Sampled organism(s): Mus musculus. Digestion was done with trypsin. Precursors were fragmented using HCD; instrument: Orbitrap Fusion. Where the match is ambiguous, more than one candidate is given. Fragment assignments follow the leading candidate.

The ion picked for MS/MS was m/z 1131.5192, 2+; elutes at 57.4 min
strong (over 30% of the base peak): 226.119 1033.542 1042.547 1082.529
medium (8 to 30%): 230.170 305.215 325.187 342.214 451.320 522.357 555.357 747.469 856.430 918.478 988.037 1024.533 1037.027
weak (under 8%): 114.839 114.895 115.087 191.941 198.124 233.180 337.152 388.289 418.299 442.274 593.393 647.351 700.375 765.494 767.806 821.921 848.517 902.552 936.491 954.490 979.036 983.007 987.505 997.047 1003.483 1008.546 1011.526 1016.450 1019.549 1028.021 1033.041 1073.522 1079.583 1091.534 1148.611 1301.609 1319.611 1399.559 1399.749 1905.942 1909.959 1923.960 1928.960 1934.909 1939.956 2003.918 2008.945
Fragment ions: parent-H3PO4++ 1082.529; int(PGA) 226.119; y5 747.469; y1 451.320; b5-H3PO4 918.478; whole tag 305.215; y2 522.357; y6 848.517; y8 1079.583; b1 418.299; y9-H3PO4 1148.611; b5 1016.450; y3 593.393; y7 1008.546; b3-H3PO4 647.351
Proposed peptide: [TMTpro]-LC[Carbamidomethyl]S[Phospho]RDS[Phospho]AC[Carbamidomethyl]TPGAAK[TMTpro]
Confidence: secure, 99%
Mods: a TMTpro tag on the N-terminus, carbamidomethylation on C2, phosphorylation on S3, phosphorylation on S6, carbamidomethylation on C8 and a TMTpro tag on K14
Chemical formula: C74[13C]14H152N22[15N]4O34P2S2
Theoretical neutral mass: 2261.0232 Da
Intensity explained: 30%
Precursor neutral mass: 2261.024 Da
Order not fixed by the main ion series: C2-D5, P10-G11